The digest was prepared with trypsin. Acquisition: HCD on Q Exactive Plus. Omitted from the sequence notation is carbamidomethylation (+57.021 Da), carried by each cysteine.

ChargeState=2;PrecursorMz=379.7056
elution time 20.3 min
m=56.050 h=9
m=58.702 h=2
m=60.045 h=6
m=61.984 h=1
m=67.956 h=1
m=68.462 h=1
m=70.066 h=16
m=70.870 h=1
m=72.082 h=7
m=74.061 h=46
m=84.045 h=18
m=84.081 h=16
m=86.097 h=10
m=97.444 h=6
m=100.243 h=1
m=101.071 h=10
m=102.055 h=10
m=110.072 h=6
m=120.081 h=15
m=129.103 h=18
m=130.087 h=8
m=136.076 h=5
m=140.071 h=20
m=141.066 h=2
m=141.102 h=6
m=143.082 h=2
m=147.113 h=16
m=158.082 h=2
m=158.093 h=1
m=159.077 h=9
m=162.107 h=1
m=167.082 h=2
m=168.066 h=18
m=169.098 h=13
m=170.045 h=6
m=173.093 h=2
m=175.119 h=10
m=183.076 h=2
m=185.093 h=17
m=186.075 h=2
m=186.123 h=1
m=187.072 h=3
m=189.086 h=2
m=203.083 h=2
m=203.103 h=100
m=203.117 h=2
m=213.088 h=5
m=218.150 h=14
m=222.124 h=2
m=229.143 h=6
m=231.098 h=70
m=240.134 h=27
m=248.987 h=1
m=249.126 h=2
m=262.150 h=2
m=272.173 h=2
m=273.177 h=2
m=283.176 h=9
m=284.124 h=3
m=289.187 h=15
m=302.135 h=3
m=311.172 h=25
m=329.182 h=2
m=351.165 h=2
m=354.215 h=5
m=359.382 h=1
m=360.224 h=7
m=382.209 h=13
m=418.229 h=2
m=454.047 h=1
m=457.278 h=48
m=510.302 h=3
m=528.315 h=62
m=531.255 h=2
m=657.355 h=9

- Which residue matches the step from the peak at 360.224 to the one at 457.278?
  The residue mass of proline (P) is 97.053, which matches the gap of 97.054.

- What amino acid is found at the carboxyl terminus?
  Lysine, written K.

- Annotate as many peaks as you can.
  70.066: imm P, 74.061: a1, 84.045: imm E-18, 84.081: imm K-17, 102.055: imm E, 129.103: y1-18, 130.087: y1-17, 141.102: AP-28 internal, 143.082: AA internal, 147.113: y1, 169.098: AP internal, 203.103: a2, 213.088: b2-18, 218.150: y2, 229.143: y5(2+), 231.098: b2, 240.134: APA internal, 284.124: b3-18, 289.187: y3, 302.135: b3, 311.172: APAA internal, 329.182: y7(2+), 360.224: y4, 457.278: y5, 528.315: y6, 657.355: y7

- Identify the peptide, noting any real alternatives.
  TEAPAAAK - 99%